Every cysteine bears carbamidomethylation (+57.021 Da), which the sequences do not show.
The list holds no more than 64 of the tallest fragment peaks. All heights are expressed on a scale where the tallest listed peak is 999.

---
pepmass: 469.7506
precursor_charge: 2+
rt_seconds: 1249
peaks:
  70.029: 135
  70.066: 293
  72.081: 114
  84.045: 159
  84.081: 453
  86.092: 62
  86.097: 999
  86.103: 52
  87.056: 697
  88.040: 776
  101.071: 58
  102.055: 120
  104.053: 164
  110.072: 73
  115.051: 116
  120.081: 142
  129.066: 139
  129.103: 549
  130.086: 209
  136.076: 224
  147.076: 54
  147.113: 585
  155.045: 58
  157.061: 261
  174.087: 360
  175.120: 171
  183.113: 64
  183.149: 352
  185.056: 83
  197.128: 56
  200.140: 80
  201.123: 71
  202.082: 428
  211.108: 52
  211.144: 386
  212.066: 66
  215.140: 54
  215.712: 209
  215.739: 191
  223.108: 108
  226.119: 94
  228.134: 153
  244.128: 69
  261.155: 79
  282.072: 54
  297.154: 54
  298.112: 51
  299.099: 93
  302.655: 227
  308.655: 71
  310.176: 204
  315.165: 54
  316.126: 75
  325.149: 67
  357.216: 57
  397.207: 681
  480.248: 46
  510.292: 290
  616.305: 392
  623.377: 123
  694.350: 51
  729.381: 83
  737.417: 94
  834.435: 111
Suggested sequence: NSNLISYK
Certainty: secure, 99%
Modifications: none | Elemental formula: C41H67N11O14 | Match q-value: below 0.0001 | Neutral mass: 937.487 Da | Residues the ladder does not order: N1-S2
Marked peaks: 86.10 -> L/I immonium, 87.06 -> a1, 397.21 -> y3, 147.11 -> y1, 129.10 -> y1-H2O, 84.08 -> K-NH3 immonium, 202.08 -> b2, 174.09 -> a2, 510.29 -> y4, 136.08 -> Y immonium, 130.09 -> y1-NH3, 310.18 -> y2, 228.13 -> internal NL, 623.38 -> y5, 737.42 -> y6, 299.10 -> b3-NH3, 185.06 -> b2-NH3, 200.14 -> internal NL-CO, 316.13 -> b3, 201.12 -> internal IS, 183.11 -> internal IS-H2O, 297.15 -> internal SNL-H2O, 315.17 -> internal SNL, 298.11 -> b3-H2O

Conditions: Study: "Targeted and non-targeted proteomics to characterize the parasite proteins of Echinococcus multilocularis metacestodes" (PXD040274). Sample source (organism): Echinococcus multilocularis. Recorded for this sample: material: metacestode vesicle tissue; method: nanoLC C18, Q Exactive, data-dependent label-free. The protein sample was treated with trypsin for digestion. The technique used to fragment the peptides was HCD.